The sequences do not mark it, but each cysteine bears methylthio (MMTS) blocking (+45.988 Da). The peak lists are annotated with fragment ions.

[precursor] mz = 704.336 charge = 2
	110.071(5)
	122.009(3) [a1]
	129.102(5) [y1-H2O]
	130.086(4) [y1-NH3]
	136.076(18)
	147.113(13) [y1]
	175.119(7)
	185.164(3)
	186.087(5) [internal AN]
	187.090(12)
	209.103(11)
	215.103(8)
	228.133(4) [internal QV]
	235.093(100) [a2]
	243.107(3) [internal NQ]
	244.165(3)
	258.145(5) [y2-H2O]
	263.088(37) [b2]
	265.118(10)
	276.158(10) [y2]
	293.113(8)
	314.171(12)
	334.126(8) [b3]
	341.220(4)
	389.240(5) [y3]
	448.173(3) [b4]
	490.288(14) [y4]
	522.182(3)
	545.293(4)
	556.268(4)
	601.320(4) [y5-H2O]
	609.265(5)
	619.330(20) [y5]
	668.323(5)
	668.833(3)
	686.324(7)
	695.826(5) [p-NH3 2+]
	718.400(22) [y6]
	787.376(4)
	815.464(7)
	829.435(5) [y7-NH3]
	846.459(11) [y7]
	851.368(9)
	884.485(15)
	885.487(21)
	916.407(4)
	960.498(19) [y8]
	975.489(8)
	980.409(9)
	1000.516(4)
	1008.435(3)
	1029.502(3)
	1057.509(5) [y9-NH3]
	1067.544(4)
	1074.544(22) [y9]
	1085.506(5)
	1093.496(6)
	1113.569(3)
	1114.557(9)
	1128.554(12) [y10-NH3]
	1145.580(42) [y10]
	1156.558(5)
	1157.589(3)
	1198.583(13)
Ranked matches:
1. CIANNQVETLEK: 0.99
Elemental formula: C57H98N16O21S2 | Intensity explained: 59% | From protein: Leucine-rich PPR motif-containing protein, mitochondrial (Lrpprc, Q5SGE0) | Position in protein: 929-940 | Taxon: Rattus norvegicus

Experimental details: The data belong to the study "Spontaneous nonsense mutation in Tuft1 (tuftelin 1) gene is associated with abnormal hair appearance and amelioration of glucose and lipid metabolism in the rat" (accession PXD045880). Taxon: Rattus norvegicus. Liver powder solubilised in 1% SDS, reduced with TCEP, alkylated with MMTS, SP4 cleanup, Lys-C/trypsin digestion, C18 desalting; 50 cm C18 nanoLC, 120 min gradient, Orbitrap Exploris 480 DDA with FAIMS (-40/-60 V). Enzyme used for proteolysis: trypsin. Fragmentation was carried out by HCD, with Orbitrap Exploris 480 as the instrument.